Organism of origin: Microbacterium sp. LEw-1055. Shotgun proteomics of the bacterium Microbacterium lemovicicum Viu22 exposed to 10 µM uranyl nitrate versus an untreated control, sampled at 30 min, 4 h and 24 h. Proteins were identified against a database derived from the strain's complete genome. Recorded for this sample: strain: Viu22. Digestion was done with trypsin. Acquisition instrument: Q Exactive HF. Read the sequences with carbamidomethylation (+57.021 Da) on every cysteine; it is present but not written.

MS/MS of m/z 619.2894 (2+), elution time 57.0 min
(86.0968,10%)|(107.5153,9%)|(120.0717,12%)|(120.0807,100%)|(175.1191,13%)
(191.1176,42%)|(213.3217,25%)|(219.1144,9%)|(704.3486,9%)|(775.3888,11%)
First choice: AFDEAESALER (probable, 90%)
Modifications: none | Elemental formula: C52H80N14O21 | Bonds covered: 4 of 10 | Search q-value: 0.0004 | Precursor neutral mass: 1236.564 Da | Stretches of unproven order: A1-F2, D3-E4, E6-E10
Labelled peaks:
86.0968  Imm-L/I
120.0807  Imm-F
175.1191  y(1)
191.1176  a(2)
219.1144  b(2)
704.3486  y(6)
775.3888  y(7)